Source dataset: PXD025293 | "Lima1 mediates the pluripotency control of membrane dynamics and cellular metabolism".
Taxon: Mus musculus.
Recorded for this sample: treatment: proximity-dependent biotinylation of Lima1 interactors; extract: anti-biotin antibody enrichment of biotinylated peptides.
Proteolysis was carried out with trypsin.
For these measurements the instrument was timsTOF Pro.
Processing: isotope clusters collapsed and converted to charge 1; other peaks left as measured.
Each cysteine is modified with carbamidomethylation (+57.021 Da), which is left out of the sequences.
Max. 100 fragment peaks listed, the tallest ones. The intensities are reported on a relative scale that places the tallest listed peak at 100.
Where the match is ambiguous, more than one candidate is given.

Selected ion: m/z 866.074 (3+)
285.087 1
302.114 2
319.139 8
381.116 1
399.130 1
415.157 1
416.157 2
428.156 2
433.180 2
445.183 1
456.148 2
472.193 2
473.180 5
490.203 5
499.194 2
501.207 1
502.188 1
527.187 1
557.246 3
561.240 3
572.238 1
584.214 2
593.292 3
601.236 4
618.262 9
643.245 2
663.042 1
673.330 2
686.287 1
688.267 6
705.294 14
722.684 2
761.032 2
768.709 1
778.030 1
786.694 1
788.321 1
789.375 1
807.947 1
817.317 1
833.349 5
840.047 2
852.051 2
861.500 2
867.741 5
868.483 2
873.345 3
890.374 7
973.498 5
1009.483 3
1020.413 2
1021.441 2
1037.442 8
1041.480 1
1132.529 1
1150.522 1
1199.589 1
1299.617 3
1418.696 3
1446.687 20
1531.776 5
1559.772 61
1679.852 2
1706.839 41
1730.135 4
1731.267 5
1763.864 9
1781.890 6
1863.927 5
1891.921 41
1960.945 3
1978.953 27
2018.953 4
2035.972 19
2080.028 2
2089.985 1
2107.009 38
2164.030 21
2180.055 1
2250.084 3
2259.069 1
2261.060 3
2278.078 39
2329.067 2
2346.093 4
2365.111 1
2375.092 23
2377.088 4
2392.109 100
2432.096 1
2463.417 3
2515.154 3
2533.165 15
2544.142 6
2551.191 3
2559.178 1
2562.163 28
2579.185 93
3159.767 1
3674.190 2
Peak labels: y(2)-NH3 302.114, y(2) 319.139, y(3)-NH3 416.157, y(3) 433.180, y(4)-H2O 472.193, y(4)-NH3 473.180, y(4) 490.203, b(6) 557.246, y(5) 561.240, b(11)++ 593.292, y(6)-NH3 601.236, y(6) 618.262, y(7)-NH3 688.267, y(7) 705.294, y(8) 833.349, y(9)-NH3 873.345, y(9) 890.374, b(9) 973.498, b(19)-H2O++ 1009.483, y(10)-NH3 1020.413, y(10) 1037.442, y(11) 1150.522, b(12) 1299.617, a(13) 1418.696, b(13) 1446.687, a(14) 1531.776, b(14) 1559.772, b(15) 1706.839, b(16) 1763.864, a(17) 1863.927, b(17) 1891.921, b(18)-H2O 1960.945, b(18) 1978.953, b(19)-NH3 2018.953, b(19) 2035.972, b(20)-NH3 2089.985, b(20) 2107.009, b(21) 2164.030, a(22) 2250.084, b(22)-NH3 2261.060, b(22) 2278.078, b(23)-NH3 2375.092, b(23) 2392.109
Sequence: SGAFGHLFRPDNFIFGQSGAGNNW
Est. probability: 99%
Modifications: none | Molecular formula: C119H162N34O33 | Protein: Tubulin beta-3 chain (Tubb3, Q9ERD7) | Protein's organism: Mus musculus | Neutral mass: 2595.200 Da